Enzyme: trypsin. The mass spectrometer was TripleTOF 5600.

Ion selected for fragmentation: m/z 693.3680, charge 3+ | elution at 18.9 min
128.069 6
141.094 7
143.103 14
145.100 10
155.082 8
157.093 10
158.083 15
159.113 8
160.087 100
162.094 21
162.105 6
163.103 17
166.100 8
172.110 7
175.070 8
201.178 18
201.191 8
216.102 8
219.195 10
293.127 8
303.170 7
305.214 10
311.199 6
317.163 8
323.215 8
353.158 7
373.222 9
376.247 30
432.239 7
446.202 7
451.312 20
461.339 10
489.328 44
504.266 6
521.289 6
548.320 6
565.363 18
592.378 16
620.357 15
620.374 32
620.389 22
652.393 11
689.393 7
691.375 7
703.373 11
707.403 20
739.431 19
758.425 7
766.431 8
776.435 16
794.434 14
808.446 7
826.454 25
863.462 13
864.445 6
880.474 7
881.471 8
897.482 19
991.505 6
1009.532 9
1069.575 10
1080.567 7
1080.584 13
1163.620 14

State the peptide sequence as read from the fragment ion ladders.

Since the precursor at m/z 693.3680 has charge 3+, its neutral mass is 2077.082 Da.

y ladder (C-terminus first), start = water + proton (19.018):
y1 451.312: +432.294 = K(+304.21)
y2 565.363: +114.051 = N
y3 652.393: +87.030 = S
y4 739.431: +87.038 = S
y5 826.454: +87.023 = S
y6 897.482: +71.028 = A
y8 1069.575: +172.093 = a gap consistent with A + T
Last y ion to whole peptide (MH+): 1008.51 = a gap of unknown composition

b series from the N-terminal end, starting value H+ (1.007):
b1 376.247: +375.240 = A with the terminal +304.21
b2 489.328: +113.081 = L/I
b3 620.374: +131.046 = M
b4 707.403: +87.029 = S
b5 794.434: +87.031 = S
b6 881.471: +87.037 = S
b7 1009.532: +128.061 = Q
b8 1080.567: +71.035 = A

Given the precursor mass, the b ion at 1080.567 and the y ion at 897.482 break bonds that are 101.05 apart: T

Peptide match (itraq8)-ALMSSSQATASSSNK(itraq8); calc. mass 2077.093 Da. Telling L from I takes more than these masses.

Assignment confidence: confident
Assigned peaks: 175.070 = int. SS, 305.214 = cleaved tag, 376.247 = b1, 451.312 = y1, 461.339 = a2, 489.328 = b2, 565.363 = y2, 592.378 = a3, 620.374 = b3, 652.393 = y3, 689.393 = b4-H2O, 707.403 = b4, 739.431 = y4, 776.435 = b5-H2O, 794.434 = b5, 808.446 = y5-H2O, 826.454 = y5, 863.462 = b6-H2O, 880.474 = y6-NH3, 881.471 = b6, 897.482 = y6, 991.505 = b7-H2O, 1009.532 = b7, 1069.575 = y8, 1080.567 = b8, 1163.620 = b9-H2O